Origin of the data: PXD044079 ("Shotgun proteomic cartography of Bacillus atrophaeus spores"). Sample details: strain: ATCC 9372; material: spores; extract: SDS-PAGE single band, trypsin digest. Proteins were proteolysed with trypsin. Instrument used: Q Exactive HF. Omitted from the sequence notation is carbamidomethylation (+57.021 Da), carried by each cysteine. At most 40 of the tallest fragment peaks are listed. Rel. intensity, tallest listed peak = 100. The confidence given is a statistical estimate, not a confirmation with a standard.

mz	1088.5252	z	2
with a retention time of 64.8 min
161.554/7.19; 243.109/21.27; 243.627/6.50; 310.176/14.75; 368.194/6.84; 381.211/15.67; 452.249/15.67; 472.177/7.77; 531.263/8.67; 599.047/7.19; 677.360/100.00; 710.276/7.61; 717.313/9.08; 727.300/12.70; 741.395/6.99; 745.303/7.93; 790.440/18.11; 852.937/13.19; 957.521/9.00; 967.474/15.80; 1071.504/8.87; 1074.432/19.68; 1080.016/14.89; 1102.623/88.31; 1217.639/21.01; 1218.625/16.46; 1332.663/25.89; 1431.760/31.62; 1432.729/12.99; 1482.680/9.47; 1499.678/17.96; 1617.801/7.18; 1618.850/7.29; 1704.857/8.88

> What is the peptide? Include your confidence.
NQGGDSSVVDDPSKLPQAAYK
Conf.: almost certain, 99%

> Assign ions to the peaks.
243.109 is b2, 310.176 is y2, 381.211 is y3, 452.249 is y4, 472.177 is b5, 677.360 is y6, 717.313 is a8, 727.300 is b8-H2O, 745.303 is b8, 790.440 is y7, 852.937 is y16++, 967.474 is y19++, 1074.432 is b11, 1080.016 is p-NH3++, 1102.623 is y10, 1217.639 is y11, 1332.663 is y12, 1431.760 is y13, 1482.680 is b15-NH3, 1499.678 is b15, 1704.857 is y16

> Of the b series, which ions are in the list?
b2, b5, b8, b11 and b15.

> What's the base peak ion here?
The peak at m/z 677.360 comes from y6, that is, the last 6 residues (PQAAYK), charge 1+.

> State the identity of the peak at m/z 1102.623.
The m/z 1102.623 peak is y10, meaning the last 10 residues (PSKLPQAAYK), charge 1+.